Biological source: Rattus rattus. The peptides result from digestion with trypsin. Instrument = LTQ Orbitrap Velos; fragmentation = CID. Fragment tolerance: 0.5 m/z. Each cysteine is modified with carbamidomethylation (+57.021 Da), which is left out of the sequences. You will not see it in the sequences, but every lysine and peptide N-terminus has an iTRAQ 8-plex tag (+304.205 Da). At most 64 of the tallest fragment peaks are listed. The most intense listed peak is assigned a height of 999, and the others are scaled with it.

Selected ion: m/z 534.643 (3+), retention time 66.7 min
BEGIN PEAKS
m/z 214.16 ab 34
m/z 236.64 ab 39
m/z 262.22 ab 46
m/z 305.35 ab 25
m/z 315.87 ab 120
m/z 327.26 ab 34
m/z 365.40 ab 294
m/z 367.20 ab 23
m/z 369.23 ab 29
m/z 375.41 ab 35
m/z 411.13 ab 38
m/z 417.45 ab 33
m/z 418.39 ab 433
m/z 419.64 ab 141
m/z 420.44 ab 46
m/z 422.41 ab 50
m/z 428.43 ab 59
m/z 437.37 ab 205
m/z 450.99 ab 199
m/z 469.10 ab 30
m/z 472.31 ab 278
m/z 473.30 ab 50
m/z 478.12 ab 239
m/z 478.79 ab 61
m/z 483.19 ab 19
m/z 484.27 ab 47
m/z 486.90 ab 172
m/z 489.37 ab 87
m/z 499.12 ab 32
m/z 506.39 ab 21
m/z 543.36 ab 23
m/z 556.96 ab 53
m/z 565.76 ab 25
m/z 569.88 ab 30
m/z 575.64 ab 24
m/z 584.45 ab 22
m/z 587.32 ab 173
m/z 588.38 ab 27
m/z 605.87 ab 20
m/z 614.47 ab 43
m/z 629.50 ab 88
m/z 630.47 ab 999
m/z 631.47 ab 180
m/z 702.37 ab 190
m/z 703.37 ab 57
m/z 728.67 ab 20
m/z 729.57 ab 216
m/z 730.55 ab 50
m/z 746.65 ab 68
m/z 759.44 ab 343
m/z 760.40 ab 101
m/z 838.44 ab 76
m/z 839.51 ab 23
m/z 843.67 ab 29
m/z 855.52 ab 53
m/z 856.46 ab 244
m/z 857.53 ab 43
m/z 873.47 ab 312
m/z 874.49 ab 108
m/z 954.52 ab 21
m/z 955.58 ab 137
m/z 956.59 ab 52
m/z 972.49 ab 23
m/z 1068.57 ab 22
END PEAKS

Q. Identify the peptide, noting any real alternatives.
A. {"LVIVNGDDPLSR": "99%"}

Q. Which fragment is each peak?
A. 236.64: y4++ | 262.22: y2 | 315.87: b3++ | 365.40: b4++ | 375.41: y3 | 418.39: b1 | 437.37: y8++ | 450.99: b6++ | 472.31: y4 | 473.30: y4 isotope | 486.90: y9++ | 489.37: a2 | 543.36: y10++ | 587.32: y5 | 588.38: y5 isotope | 614.47: b9++ | 630.47: b3 | 631.47: b3 isotope | 702.37: y6 | 703.37: y6 isotope | 729.57: b4 | 730.55: b4 isotope | 759.44: y7 | 760.40: y7 isotope | 843.67: b5 | 856.46: y8-NH3 | 857.53: y8-NH3 isotope | 873.47: y8 | 874.49: y8 isotope | 954.52: y9-H2O | 972.49: y9 | 1068.57: y10-NH3

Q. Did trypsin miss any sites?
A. It has none.